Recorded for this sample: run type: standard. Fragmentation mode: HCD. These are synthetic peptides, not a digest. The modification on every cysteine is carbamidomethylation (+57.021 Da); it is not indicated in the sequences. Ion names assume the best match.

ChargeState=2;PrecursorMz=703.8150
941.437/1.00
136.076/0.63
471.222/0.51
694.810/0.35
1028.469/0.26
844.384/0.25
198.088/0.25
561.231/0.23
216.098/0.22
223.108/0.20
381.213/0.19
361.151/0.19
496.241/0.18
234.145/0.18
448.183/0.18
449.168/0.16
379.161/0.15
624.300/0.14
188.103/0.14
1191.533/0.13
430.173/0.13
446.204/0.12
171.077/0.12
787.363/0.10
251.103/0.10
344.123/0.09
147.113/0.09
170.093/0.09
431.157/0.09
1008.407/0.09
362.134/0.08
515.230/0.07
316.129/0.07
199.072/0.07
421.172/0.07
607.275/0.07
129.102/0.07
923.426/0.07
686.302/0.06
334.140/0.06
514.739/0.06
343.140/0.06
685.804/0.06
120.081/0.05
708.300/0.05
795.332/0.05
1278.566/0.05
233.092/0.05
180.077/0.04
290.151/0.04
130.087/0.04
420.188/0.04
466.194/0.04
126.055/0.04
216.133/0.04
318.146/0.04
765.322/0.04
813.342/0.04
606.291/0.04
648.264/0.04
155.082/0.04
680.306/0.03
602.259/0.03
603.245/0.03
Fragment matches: immonium F (120.081); y1-H2O (129.102); y1-NH3 (130.087); immonium Y (136.076); y1 (147.113); int PG (155.082); a2 (188.103); b2-H2O (198.088); b2-NH3 (199.072); b2 (216.098); y2-H2O (216.133); int SY-CO (223.108); int SY-H2O (233.092); y2 (234.145); int SY (251.103); int PGY (318.146); b3-H2O (361.151); b3-NH3 (362.134); b3 (379.161); y3 (381.213); int PGYQ (446.204); b4-H2O (448.183); b4-NH3 (449.168); b4 (466.194); y8++ (471.222); y4 (496.241); y9++ (514.739); int PGYQD (561.231); b6-H2O (602.259); b6-NH3 (603.245); y5-H2O (606.291); y5-NH3 (607.275); y5 (624.300); precursor-H2O++ (694.810); int PGYQDF (708.300); b7-H2O (765.322); y6 (787.363); y7 (844.384); y8-H2O (923.426); y8 (941.437); b9-H2O (1008.407); y9 (1028.469); y10 (1191.533); y11 (1278.566)
Proposed sequence: QSYSPGYQDFSK
Assignment confidence: 99%
Not ruled out: nothing close
Calculated mass: 1405.6150 Da; Mass error: +0.3 ppm; Cleavages seen: 11 of 11; Neutral mass: 1405.615 Da; Order taken from the database: none